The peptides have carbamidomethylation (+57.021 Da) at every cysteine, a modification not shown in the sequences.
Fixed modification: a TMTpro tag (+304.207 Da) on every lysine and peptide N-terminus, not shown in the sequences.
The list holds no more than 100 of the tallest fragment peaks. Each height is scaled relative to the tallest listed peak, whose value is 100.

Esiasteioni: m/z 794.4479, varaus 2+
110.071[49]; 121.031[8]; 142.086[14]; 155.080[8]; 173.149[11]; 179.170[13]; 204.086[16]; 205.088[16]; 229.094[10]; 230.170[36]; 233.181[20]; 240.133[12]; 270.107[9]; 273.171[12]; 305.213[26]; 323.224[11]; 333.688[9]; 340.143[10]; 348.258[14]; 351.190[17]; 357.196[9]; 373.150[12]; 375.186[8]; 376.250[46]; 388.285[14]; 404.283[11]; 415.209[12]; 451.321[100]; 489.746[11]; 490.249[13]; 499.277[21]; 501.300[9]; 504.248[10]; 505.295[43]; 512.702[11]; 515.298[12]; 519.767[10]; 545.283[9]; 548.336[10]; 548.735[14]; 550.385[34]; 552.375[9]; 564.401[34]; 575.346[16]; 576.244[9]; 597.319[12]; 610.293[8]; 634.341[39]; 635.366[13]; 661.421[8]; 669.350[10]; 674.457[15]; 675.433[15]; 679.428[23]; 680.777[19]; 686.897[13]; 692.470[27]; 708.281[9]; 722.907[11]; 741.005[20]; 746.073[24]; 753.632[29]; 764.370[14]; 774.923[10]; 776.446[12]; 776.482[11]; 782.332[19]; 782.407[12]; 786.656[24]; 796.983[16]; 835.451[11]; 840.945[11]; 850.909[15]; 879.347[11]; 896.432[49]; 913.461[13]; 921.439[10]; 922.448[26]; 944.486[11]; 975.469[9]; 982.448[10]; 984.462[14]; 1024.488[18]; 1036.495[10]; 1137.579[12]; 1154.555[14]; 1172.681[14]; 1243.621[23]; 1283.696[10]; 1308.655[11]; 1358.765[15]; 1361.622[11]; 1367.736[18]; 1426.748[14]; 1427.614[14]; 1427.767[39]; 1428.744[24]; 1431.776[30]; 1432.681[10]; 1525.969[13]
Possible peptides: {"AEEFDQIK": 0.95}
Modifications: only the fixed ones; Calculated monoisotopic mass: 1586.8801 Da; Organism: Homo sapiens; Neutral mass: 1586.881 Da; Stretches of unproven order: F4-D5
Annotated peaks:
m/z 305.213: tag ion
m/z 348.258: a1
m/z 376.250: b1
m/z 451.321: y1
m/z 504.248: FDQI internal
m/z 505.295: b2
m/z 564.401: y2
m/z 634.341: b3
m/z 674.457: y3-H2O
m/z 675.433: y3-NH3
m/z 692.470: y3
m/z 896.432: b5
m/z 1024.488: b6
m/z 1137.579: b7

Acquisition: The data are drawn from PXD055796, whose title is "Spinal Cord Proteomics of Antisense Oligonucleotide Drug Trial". The sample was sourced from Homo sapiens. Conditions of this sample: run type: fraction series; material: spinal cord tissue; extract: high-pH reversed-phase peptide fraction; fraction: 56. Cleavage enzyme: trypsin. Instrument = Orbitrap Astral; fragmentation = HCD.